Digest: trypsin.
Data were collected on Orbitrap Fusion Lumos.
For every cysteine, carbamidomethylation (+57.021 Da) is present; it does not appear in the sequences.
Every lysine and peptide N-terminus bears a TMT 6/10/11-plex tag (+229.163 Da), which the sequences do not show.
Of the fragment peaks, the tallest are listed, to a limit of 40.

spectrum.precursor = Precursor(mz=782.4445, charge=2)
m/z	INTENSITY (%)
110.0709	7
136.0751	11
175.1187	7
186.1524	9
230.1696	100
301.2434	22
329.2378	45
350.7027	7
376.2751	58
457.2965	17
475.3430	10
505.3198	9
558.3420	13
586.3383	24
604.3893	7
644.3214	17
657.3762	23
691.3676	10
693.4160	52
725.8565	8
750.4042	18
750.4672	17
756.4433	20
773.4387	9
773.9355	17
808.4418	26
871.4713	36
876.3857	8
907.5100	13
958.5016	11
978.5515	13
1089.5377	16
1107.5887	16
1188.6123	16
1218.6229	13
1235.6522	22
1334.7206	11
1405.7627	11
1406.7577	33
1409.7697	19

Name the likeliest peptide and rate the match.
1) VQEAVDSMVK [firm, 99%]

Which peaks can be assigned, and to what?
{"whole tag": 230.1696, "y1": 376.2751, "y4": 693.4160, "b1": 329.2378, "b6": 871.4713, "y5": 808.4418, "b3": 586.3383, "b4": 657.3762, "a1": 301.2434, "y9": 1235.6522, "b5": 756.4433, "b2": 457.2965, "precursor-17^2+": 773.9355, "y8": 1107.5887, "b8": 1089.5377, "b9": 1188.6123, "y6": 907.5100, "a3": 558.3420, "y7": 978.5515, "y9-17": 1218.6229, "b7": 958.5016, "y2": 475.3430, "precursor-18^2+": 773.4387}

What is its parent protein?
Protein FAM136A (FAM136A, A0ABI7X973), residues 9 to 18.